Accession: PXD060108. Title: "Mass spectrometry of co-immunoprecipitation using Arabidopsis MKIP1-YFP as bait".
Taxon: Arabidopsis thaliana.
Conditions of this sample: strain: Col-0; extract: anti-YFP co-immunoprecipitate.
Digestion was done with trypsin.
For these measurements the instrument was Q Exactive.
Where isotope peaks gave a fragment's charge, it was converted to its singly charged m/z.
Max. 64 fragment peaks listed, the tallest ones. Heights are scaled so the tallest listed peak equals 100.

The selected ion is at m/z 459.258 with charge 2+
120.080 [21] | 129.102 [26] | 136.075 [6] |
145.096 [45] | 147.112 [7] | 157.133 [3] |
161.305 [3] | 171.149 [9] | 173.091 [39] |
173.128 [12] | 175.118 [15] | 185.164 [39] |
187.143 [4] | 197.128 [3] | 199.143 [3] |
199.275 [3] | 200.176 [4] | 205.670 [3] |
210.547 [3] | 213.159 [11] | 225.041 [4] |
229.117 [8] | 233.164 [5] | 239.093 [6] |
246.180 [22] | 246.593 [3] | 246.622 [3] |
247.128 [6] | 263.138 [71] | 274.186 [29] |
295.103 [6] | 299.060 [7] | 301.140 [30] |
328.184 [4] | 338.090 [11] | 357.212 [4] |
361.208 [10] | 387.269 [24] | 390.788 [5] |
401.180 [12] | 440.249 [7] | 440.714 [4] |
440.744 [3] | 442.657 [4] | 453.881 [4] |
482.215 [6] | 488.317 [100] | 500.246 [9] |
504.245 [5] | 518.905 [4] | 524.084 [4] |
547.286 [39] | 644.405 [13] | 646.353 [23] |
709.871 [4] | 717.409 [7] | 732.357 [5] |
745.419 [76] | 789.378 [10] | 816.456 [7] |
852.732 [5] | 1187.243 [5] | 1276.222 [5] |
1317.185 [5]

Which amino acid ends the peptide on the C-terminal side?
The residue is lysine (K).

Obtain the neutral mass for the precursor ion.
Applying (m/z − 1.00728) × 2 yields 916.501 Da.

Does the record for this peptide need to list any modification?
No.

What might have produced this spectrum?
TAVVWDVK - almost certain, 99%

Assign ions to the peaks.
y6 at 745.419 | a2 at 145.096 | y4 at 547.286 | b2 at 173.091 | y1-H2O at 129.102 | y5 at 646.353 | y2 at 246.180 | VWD internal at 401.180 | y3 at 361.208 | VVWD internal at 500.246 | y1 at 147.112 | y7 at 816.456

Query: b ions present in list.
b2.

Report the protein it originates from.
WD40 repeat-containing protein HOS15 (HOS15, Q9FN19), residues 388 to 395 (other genes whose proteins hold it: 1).

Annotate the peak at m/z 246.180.
Ion: y2. m/z: 246.180. Corresponds to the last 2 residues (VK), charge 1+.